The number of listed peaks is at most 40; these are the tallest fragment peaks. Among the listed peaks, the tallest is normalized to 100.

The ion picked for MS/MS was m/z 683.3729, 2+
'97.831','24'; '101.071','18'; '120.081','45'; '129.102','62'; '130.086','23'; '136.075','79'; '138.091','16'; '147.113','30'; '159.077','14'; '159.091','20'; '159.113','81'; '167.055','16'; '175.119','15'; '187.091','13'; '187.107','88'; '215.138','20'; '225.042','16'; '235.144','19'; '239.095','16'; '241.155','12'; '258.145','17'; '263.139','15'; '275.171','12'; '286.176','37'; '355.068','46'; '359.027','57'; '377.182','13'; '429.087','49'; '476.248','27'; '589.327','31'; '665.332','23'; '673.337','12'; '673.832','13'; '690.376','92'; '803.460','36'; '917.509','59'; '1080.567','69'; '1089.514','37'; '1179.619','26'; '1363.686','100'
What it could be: {"SVVYNITINSQK": "99%"}
Mods: none; Molecular formula: C60H100N16O20; Precursor error: +0.9 ppm; Share of listed intensity explained: 59%; Bonds covered: 9 of 11
Fragment assignments:
  101.07 immonium Q
  129.10 y1-H2O
  130.09 y1-NH3
  136.08 immonium Y
  147.11 y1
  159.11 a2
  187.11 b2
  215.14 internal-IT
  235.14 internal-VY-CO
  258.15 y2-NH3
  263.14 internal-VY
  275.17 y2
  286.18 b3
  377.18 internal-VYN
  476.25 y4
  589.33 y5
  690.38 y6
  803.46 y7
  917.51 y8
  1080.57 y9

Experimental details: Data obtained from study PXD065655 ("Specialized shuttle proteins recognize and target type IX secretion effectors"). In terms of species, the sample is from Flavobacterium johnsoniae. The sample: strain: CJ1827 (streptomycin-resistant derivative of ATCC 17061); material: cell lysate; medium: Casitone Yeast Extract (CYE); extract: anti-GFP co-immunoprecipitation after DSSO cross-linking. Proteins were subjected to digestion with trypsin. Spectrometer: Q Exactive Plus. These are deconvoluted peaks, so an ion of higher charge, the precursor included, can appear at its 1+ m/z.